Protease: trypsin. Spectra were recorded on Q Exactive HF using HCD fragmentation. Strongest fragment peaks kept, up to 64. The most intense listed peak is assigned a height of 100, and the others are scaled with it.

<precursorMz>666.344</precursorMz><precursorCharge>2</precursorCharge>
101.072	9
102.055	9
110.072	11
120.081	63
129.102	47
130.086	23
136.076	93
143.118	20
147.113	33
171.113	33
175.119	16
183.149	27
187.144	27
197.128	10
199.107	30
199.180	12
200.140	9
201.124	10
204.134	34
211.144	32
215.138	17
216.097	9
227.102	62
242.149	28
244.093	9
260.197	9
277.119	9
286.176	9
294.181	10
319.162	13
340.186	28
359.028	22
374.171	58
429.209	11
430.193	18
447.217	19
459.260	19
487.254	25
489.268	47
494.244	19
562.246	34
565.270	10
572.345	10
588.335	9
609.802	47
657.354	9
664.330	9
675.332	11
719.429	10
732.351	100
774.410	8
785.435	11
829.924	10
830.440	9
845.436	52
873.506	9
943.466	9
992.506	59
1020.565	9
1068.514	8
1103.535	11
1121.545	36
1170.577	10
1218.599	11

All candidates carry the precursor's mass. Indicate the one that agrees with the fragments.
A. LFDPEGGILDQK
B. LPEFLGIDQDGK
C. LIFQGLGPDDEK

Result: B, LPEFLGIDQDGK. Matched b and y ions stand at 3 for A, 16 for B and 3 for C.

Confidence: 0.99
Fragment ions:
101.07	immonium Q
102.06	immonium E
120.08	immonium F
129.10	y1-H2O
130.09	y1-NH3
143.12	internal LG-CO
147.11	y1
171.11	internal LG
183.15	a2
199.11	internal PE-CO
204.13	y2
211.14	b2
216.10	internal DQ-CO
227.10	internal PE
244.09	internal DQ
277.12	internal EF
319.16	y3
340.19	b3
374.17	internal PEF
429.21	y4-H2O
430.19	y4-NH3
447.22	y4
459.26	a4
487.25	b4
562.25	y5
609.80	y11++
657.35	b6
675.33	y6
732.35	y7
845.44	y8
992.51	y9
1103.54	y10-H2O
1121.55	y10
1218.60	y11